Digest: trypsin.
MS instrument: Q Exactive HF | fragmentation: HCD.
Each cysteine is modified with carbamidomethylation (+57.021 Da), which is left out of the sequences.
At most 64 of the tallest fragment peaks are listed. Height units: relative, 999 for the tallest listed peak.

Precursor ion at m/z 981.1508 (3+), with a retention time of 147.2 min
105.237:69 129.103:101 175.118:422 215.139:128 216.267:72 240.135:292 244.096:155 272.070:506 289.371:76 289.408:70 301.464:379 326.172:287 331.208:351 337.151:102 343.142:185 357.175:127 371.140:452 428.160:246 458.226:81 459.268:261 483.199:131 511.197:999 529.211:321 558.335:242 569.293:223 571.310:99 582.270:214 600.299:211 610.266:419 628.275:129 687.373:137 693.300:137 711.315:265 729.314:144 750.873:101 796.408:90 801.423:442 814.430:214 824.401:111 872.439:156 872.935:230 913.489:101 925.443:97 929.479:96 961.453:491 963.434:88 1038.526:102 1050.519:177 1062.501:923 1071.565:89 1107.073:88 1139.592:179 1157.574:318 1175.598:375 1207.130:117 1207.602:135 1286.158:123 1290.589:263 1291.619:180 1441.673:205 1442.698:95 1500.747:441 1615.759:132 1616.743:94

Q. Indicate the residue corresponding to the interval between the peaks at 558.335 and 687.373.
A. The match is glutamate (E): gap 129.038, residue mass 129.043.

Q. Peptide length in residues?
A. Its length is 26 residues.

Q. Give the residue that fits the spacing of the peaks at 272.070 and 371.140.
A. gap=99.070; residue=valine (V); residue mass=99.068

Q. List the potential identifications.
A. [Gln->pyro-Glu]-QCVGTVTLDQIKDPLDITCNEVQGVR (prob. 99%)

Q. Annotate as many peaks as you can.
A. 175.118 -> y1; 215.139 -> int TL; 272.070 -> b2; 326.172 -> int DPL; 331.208 -> y3; 343.142 -> a3; 357.175 -> int LDQ; 371.140 -> b3; 428.160 -> b4; 458.226 -> int TLDQ; 459.268 -> y4; 511.197 -> b5-H2O; 529.211 -> b5; 558.335 -> y5; 610.266 -> b6-H2O; 628.275 -> b6; 687.373 -> y6; 711.315 -> b7-H2O; 729.314 -> b7; 750.873 -> y13²⁺; 801.423 -> y7; 824.401 -> b8-H2O; 872.439 -> y15²⁺; 872.935 -> y15²⁺ iso1; 961.453 -> y8; 1050.519 -> y18²⁺; 1062.501 -> y9; 1107.073 -> y19²⁺; 1157.574 -> y20²⁺; 1175.598 -> y10; 1207.130 -> y21²⁺; 1286.158 -> y23²⁺; 1290.589 -> y11; 1441.673 -> b13; 1500.747 -> y13; 1615.759 -> y14

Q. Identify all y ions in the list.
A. y1, y3, y4, y5, y6, y7, y8, y9, y10, y11, y13, y14, y15, y18, y19, y20, y21 and y23.